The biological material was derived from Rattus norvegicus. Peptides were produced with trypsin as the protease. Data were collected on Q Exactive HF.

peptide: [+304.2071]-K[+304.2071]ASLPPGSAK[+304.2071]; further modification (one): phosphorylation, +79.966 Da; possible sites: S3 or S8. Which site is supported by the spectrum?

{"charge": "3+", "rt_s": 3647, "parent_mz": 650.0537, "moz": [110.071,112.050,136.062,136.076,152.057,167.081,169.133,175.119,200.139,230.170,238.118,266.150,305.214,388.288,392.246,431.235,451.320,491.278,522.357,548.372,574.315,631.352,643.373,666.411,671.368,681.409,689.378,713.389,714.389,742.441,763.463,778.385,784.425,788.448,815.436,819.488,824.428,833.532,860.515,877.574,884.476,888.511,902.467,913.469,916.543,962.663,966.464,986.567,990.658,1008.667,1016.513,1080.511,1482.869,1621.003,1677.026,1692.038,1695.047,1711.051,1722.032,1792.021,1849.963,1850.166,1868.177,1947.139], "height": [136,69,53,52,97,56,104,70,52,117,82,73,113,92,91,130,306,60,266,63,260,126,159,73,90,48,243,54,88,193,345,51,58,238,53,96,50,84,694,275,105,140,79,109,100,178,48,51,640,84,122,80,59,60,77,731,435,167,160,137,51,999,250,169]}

Looking at y4 at 666.411, y5 at 763.463 and y6 at 860.515, the match is with S3, not with S8. The modification is placed on S3, which gives [+304.2071]-K[+304.2071]AS[+79.9663]LPPGSAK[+304.2071].

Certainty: very high, 99%
Ions assigned:
305.21  tag ion
451.32  y1
522.36  y2
666.41  y4
763.46  y5
860.52  y6
877.57  b3-H3PO4
990.66  b4-H3PO4